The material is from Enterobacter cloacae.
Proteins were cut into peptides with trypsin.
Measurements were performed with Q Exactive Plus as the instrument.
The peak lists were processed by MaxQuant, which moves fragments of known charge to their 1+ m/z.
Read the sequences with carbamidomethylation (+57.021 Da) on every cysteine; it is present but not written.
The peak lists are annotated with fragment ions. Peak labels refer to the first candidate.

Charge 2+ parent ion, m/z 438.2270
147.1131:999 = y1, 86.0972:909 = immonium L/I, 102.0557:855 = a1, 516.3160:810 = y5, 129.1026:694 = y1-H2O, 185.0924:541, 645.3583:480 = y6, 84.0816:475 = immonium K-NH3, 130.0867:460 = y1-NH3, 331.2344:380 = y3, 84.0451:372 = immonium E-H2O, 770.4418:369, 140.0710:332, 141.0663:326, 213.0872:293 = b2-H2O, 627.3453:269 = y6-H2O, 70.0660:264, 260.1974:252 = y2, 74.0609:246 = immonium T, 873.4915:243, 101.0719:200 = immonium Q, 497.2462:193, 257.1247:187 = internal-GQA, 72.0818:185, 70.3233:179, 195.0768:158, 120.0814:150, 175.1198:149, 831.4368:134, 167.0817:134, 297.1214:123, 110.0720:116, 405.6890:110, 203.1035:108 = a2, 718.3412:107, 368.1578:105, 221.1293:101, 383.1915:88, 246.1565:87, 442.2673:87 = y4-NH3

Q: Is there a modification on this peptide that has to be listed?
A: None.

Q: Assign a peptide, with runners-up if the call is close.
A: ETEGQALK
Match probability: 0.99

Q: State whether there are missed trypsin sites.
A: Missed cleavages: none.